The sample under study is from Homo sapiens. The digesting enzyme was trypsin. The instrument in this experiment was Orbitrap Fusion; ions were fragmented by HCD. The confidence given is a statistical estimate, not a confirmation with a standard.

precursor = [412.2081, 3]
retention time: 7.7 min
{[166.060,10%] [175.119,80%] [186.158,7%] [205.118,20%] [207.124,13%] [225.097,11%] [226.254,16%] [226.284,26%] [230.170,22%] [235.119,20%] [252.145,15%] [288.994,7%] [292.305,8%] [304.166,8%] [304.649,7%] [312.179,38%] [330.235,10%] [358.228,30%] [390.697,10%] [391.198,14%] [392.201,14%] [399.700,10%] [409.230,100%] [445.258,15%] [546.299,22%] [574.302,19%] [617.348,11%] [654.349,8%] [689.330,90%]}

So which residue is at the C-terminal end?
Arginine, symbol R.

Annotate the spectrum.
175.119 [y1 +R]; 312.179 [y2 +H]; 409.230 [y3 +P]; 205.118 [y3^2+]; 358.228 [b1 +[TMT6plex]-Q]; 445.258 [b2 +S]; 574.302 [b3 +E]; 689.330 [b4 +D]; 392.201 [y3-NH3]; 330.235 [a1]; 207.124 [internal HP-CO]; 235.119 [internal HP]; 230.170 [cleaved tag]

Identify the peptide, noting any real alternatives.
[TMT6plex]-QSEDHPHR, 99%

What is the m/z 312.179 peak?
You are looking at y2 at m/z 312.179, which corresponds to the last 2 residues (HR), charge 1+.